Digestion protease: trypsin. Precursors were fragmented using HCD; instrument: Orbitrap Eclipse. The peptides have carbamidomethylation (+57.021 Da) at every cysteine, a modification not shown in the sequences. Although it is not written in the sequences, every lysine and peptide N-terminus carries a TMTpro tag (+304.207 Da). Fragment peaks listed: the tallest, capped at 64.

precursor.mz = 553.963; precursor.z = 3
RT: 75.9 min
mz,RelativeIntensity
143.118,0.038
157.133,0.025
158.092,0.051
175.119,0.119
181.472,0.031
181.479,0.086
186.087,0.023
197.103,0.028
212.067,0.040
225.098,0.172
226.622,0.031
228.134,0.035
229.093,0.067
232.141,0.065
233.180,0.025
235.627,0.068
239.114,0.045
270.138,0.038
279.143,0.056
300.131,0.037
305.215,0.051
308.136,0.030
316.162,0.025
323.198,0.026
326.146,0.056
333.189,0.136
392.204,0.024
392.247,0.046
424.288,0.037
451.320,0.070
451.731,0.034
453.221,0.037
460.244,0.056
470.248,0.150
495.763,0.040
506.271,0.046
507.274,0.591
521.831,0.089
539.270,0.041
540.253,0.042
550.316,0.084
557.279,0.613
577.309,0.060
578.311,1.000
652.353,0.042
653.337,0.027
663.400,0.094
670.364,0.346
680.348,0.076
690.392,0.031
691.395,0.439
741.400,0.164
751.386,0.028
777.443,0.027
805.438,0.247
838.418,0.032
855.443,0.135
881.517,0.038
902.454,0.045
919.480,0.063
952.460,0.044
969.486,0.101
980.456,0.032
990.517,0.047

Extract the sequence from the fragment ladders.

The precursor ion at m/z 553.963 carries charge 3+, so its neutral mass is 1658.867 Da.

y fragments, read from the C-terminus, starting with one water and one proton (19.018):
y1 175.119: +156.101 = R
y2 232.141: +57.022 = G
y3 333.189: +101.048 = T
y4 470.248: +137.059 = H
y5 557.279: +87.031 = S
y6 670.364: +113.085 = L/I
y7 741.400: +71.036 = A
y8 855.443: +114.043 = N
y9 969.486: +114.043 = N
From the final y ion to the whole peptide (MH+): 690.39 = an unread stretch

In the b series, reading runs from the N-terminus and begins at a proton (1.007):
b1 392.247: +391.240 = S with the terminal +304.21
b2 507.274: +115.027 = D
b3 578.311: +71.037 = A
b4 691.395: +113.084 = L/I
b5 805.438: +114.043 = N
b6 919.480: +114.042 = N
b7 990.517: +71.037 = A

The sequence assigned to this spectrum is SDALNNAISHTGR, and its computed mass is 1658.866 Da. Telling L from I takes more than these masses.

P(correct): 99%
Fragment matches: 158.092 is y1-NH3, 175.119 is y1, 186.087 is int. NA, 197.103 is int. SH-CO, 225.098 is int. SH, 226.622 is y4-H2O(2+), 228.134 is int. LN, 229.093 is int. NN, 232.141 is y2, 235.627 is y4(2+), 239.114 is int. HT, 270.138 is y5-H2O(2+), 279.143 is y5(2+), 300.131 is int. NNA, 305.215 is intact tag, 308.136 is int. SHT-H2O, 316.162 is y3-NH3, 326.146 is int. SHT, 333.189 is y3, 392.247 is b1, 453.221 is y4-NH3, 470.248 is y4, 507.274 is b2, 539.270 is y5-H2O, 540.253 is y5-NH3, 550.316 is a3, 557.279 is y5, 577.309 is y11(2+), 578.311 is b3, 652.353 is y6-H2O, 653.337 is y6-NH3, 663.400 is a4, 670.364 is y6, 691.395 is b4, 741.400 is y7, 777.443 is a5, 805.438 is b5, 838.418 is y8-NH3, 855.443 is y8, 902.454 is b6-NH3, 919.480 is b6, 952.460 is y9-NH3, 969.486 is y9, 990.517 is b7